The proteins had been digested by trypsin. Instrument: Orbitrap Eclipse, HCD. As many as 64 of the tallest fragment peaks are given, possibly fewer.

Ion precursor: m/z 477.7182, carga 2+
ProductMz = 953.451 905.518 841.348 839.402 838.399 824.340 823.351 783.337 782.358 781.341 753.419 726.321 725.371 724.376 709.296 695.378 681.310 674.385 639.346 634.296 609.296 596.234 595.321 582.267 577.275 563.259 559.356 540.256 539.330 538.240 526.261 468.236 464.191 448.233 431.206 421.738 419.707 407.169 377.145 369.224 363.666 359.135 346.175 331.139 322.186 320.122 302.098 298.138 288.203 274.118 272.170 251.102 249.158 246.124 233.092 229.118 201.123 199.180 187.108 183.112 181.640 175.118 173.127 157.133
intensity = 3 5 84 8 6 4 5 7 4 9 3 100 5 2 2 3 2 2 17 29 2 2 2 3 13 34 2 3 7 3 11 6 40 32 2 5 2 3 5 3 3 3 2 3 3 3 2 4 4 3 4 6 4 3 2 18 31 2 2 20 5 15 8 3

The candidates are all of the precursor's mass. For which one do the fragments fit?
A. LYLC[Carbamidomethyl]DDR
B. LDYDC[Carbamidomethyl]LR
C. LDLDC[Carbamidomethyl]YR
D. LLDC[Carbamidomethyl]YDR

LDYDC[Carbamidomethyl]LR, labeled B.

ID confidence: high, 99%
Annotated peaks: y1 = 175.118, y2 = 288.203, y3 = 448.233, y4 = 563.259, y5 = 726.321, y5++ = 363.666, y6 = 841.348, b2 = 229.118, y3-NH3 = 431.206, y5-NH3 = 709.296, a2 = 201.123